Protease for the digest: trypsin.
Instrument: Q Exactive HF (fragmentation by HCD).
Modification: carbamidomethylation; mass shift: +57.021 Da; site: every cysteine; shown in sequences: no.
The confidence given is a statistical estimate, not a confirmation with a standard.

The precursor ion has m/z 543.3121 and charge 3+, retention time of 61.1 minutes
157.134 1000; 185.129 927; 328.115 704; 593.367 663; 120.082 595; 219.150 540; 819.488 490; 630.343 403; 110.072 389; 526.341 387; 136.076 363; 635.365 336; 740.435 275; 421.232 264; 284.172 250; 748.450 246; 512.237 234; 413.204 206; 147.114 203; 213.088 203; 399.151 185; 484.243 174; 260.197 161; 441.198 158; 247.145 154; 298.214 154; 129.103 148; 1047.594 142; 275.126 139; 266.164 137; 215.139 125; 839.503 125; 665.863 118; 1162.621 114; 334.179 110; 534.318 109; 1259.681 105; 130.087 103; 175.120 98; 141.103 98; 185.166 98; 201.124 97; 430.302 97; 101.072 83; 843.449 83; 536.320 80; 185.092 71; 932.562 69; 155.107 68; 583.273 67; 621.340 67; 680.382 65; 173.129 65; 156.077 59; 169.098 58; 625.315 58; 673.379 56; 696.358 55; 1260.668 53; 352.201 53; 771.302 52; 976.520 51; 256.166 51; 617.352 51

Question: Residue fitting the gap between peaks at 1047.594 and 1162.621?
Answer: Gap 115.027: aspartate (D), residue mass 115.027.

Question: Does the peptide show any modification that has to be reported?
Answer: No.

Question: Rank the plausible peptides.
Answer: IAIAPDDIAITLHHK
Confidence in the match: high
Competing matches: none close

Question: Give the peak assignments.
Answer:
| m/z | ion |
|---|---|
| 157.134 | a(2) |
| 185.129 | b(2) |
| 328.115 | internal-PDD |
| 819.488 | y(7) |
| 630.343 | y(11)++ |
| 110.072 | Imm-H |
| 635.365 | y(5) |
| 421.232 | y(3) |
| 284.172 | y(2) |
| 748.450 | y(6) |
| 512.237 | internal-PDDIA |
| 147.114 | y(1) |
| 213.088 | internal-PD |
| 399.151 | internal-APDD |
| 441.198 | internal-PDDI |
| 298.214 | b(3) |
| 129.103 | y(1)-H2O |
| 1047.594 | y(9) |
| 275.126 | internal-HH |
| 266.164 | y(2)-H2O |
| 215.139 | internal-IT |
| 665.863 | y(12)++ |
| 1162.621 | y(10) |
| 534.318 | y(4) |
| 1259.681 | y(11) |
| 130.087 | y(1)-NH3 |
| 141.103 | internal-AP-CO |
| 185.092 | internal-PD-CO |
| 621.340 | y(11)-H2O++ |
| 169.098 | internal-AP |
| 696.358 | b(7) |
| 352.201 | internal-TLH |
| 256.166 | internal-AIA |
| 617.352 | y(5)-H2O |

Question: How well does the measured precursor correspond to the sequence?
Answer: Theory gives m/z 543.3104; the error is then +3.1 ppm.

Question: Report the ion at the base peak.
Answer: The ion a(2) accounts for m/z 157.134: the first 2 residues (IA), charge 1+, minus CO.

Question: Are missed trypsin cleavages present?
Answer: No, none.